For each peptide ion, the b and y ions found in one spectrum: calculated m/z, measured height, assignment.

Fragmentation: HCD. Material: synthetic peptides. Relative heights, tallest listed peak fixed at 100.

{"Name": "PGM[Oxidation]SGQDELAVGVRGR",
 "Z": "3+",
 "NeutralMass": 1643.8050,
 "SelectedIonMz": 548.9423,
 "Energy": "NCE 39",
 "mz": [1071.591, 956.564, 827.521, 818.299, 774.383, 745.873, 672.355, 643.400, 628.839, 600.328, 574.229, 544.331, 536.299, 487.310, 478.785, 414.264, 389.149, 357.722, 322.204, 302.117, 272.669, 232.140, 175.119, 155.081],
 "intensity": [5, 3, 5, 5, 21, 8, 98, 9, 64, 15, 3, 17, 33, 4, 100, 33, 3, 13, 7, 16, 3, 16, 31, 62],
 "label": ["y10", "y9", "y8", "b8", "y15²⁺", "y14²⁺", "y13²⁺", "y6", "y12²⁺", "y11²⁺", "b6", "y5", "y10²⁺", "y4", "y9²⁺", "y8²⁺", "b4", "y7²⁺", "y6²⁺", "b3", "y5²⁺", "y2", "y1", "b2"]}

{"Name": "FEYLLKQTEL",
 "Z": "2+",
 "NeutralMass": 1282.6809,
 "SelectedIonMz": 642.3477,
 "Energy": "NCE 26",
 "mz": [1152.594, 1136.620, 1023.551, 1007.577, 922.503, 844.514, 794.445, 731.430, 666.350, 618.346, 576.800, 553.266, 512.279, 504.292, 490.251, 461.755, 440.182, 362.192, 277.118, 261.145, 132.102],
 "intensity": [20, 6, 18, 74, 13, 32, 3, 52, 11, 42, 6, 21, 5, 3, 7, 2, 53, 4, 100, 7, 21],
 "label": ["b9", "y9", "b8", "y8", "b7", "y7", "b6", "y6", "b5", "y5", "b9²⁺", "b4", "b8²⁺", "y8²⁺", "y4", "b7²⁺", "b3", "y3", "b2", "y2", "y1"]}

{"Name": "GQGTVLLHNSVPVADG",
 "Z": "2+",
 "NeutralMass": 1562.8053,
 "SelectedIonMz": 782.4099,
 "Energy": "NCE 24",
 "mz": [1378.733, 1373.754, 1302.716, 1220.663, 1203.648, 1121.595, 1106.595, 1008.511, 1007.527, 920.495, 895.427, 806.452, 744.894, 687.380, 669.393, 651.862, 602.328, 557.293, 556.309, 553.801, 504.267, 458.225, 443.225, 361.172, 344.156, 262.103, 243.109, 191.066, 186.087],
 "intensity": [2, 1, 7, 1, 1, 3, 81, 3, 5, 2, 2, 3, 4, 10, 1, 8, 9, 2, 1, 3, 1, 100, 1, 1, 1, 7, 1, 3, 3],
 "label": ["y14", "b14", "b13", "y12", "b12", "y11", "b11", "y10", "b10", "b9", "y9", "b8", "b15²⁺", "b14²⁺", "b7", "b13²⁺", "b12²⁺", "y6", "b6", "b11²⁺", "b10²⁺", "y5", "b5", "y4", "b4", "y3", "b3", "y2", "b2"]}

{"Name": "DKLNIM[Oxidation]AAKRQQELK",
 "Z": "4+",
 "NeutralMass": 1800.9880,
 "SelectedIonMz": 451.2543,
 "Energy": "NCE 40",
 "mz": [1071.627, 1000.590, 929.553, 801.458, 723.398, 666.377, 645.357, 609.835, 584.340, 579.327, 536.317, 520.296, 517.298, 500.799, 482.601, 471.256, 465.280, 444.587, 406.892, 401.233, 389.239, 357.880, 357.213, 334.201, 260.197, 244.129, 236.132, 147.113],
 "intensity": [8, 7, 10, 13, 10, 15, 6, 42, 47, 3, 95, 3, 3, 38, 3, 66, 20, 3, 5, 7, 4, 4, 42, 2, 79, 36, 2, 100],
 "label": ["y9", "y8", "y7", "y6", "y12²⁺", "y11²⁺", "y5", "y10²⁺", "b5", "b10²⁺", "y9²⁺", "y13³⁺", "y4", "y8²⁺", "y12³⁺", "b4", "y7²⁺", "y11³⁺", "y10³⁺", "y6²⁺", "y3", "y9³⁺", "b3", "y8³⁺", "y2", "b2", "b4²⁺", "y1"]}

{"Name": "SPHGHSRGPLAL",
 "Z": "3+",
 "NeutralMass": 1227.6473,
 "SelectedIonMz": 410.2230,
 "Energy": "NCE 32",
 "mz": [1026.523, 907.511, 850.489, 816.386, 759.365, 713.430, 571.315, 549.284, 522.789, 513.765, 408.697, 380.186, 379.172, 322.151, 258.619, 203.139, 185.092, 132.102],
 "intensity": [2, 4, 2, 5, 2, 4, 1, 23, 6, 69, 25, 3, 4, 14, 1, 32, 13, 100],
 "label": ["b10", "y9", "y8", "b8", "b7", "y7", "y11²⁺", "b11²⁺", "y10²⁺", "b10²⁺", "b8²⁺", "b7²⁺", "b4", "b3", "b5²⁺", "y2", "b2", "y1"]}

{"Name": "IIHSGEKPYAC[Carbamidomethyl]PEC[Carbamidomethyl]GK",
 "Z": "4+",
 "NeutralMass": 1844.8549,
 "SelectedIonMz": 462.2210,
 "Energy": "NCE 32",
 "mz": [1096.579, 1081.444, 1025.542, 821.328, 765.425, 750.291, 741.821, 698.305, 637.330, 628.808, 605.273, 590.260, 578.264, 548.793, 541.226, 540.570, 513.274, 508.288, 493.208, 451.266, 431.743, 411.168, 383.216, 375.649, 366.198, 364.234, 364.165, 319.169, 295.634, 227.175, 204.134, 182.621, 147.113],
 "intensity": [1, 4, 1, 2, 6, 3, 5, 1, 13, 9, 1, 100, 2, 29, 6, 9, 9, 2, 24, 6, 1, 4, 1, 2, 2, 23, 56, 1, 32, 4, 14, 1, 9],
 "label": ["b10", "y9", "b9", "y7", "b7", "y6", "y13²⁺", "y12²⁺", "b6", "b11²⁺", "y10²⁺", "y5", "y15³⁺", "b10²⁺", "y9²⁺", "y14³⁺", "b9²⁺", "b5", "y4", "b4", "b8²⁺", "y7²⁺", "b7²⁺", "y6²⁺", "b10³⁺", "b3", "y3", "b6²⁺", "y5²⁺", "b2", "y2", "b3²⁺", "y1"]}

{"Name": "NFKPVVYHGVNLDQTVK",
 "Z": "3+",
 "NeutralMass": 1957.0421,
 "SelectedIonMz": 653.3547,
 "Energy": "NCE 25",
 "mz": [1372.722, 1273.654, 1110.590, 985.525, 973.531, 922.507, 916.510, 906.476, 856.941, 848.973, 848.466, 817.441, 806.418, 784.925, 742.388, 736.399, 703.398, 686.865, 685.403, 684.875, 637.330, 628.333, 590.314, 586.335, 571.311, 555.799, 521.777, 493.266, 487.269, 487.266, 475.287, 424.737, 409.224, 390.214, 347.229, 262.119, 246.181, 147.113],
 "intensity": [1, 1, 3, 1, 18, 2, 3, 3, 4, 21, 10, 9, 3, 100, 8, 2, 2, 4, 4, 3, 5, 4, 3, 1, 8, 13, 12, 17, 1, 1, 9, 1, 1, 4, 2, 18, 3, 8],
 "label": ["y12", "y11", "y10", "b8", "y9", "y16²⁺", "y8", "b16²⁺", "b15²⁺", "y15²⁺", "b7", "y7", "b14²⁺", "y14²⁺", "b13²⁺", "y13²⁺", "y6", "y12²⁺", "b6", "b12²⁺", "y11²⁺", "b11²⁺", "y5", "b5", "b10²⁺", "y10²⁺", "b9²⁺", "b8²⁺", "y9²⁺", "b4", "y4", "b7²⁺", "y7²⁺", "b3", "y3", "b2", "y2", "y1"]}

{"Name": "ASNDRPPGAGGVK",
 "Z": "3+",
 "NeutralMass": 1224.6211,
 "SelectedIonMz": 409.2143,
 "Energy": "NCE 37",
 "mz": [953.516, 838.489, 795.374, 682.388, 585.336, 577.799, 544.247, 540.265, 534.283, 488.283, 477.262, 431.261, 419.748, 398.191, 360.224, 341.698, 303.203, 293.171, 246.181, 180.616, 159.076, 147.113],
 "intensity": [3, 3, 12, 53, 36, 26, 7, 2, 34, 24, 20, 11, 29, 4, 27, 9, 12, 3, 17, 1, 31, 100],
 "label": ["y10", "y9", "b8", "y8", "y7", "y12²⁺", "b5", "b12²⁺", "y11²⁺", "y6", "y10²⁺", "y5", "y9²⁺", "b8²⁺", "y4", "y8²⁺", "y3", "y7²⁺", "y2", "y4²⁺", "b2", "y1"]}

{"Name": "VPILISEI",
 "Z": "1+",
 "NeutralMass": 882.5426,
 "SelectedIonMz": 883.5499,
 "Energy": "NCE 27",
 "mz": [784.482, 752.455, 623.413, 574.345, 536.381, 461.261, 423.297, 348.177, 310.213, 197.128],
 "intensity": [9, 29, 19, 13, 81, 4, 100, 9, 35, 14],
 "label": ["y7", "b7", "b6", "y5", "b5", "y4", "b4", "y3", "b3", "b2"]}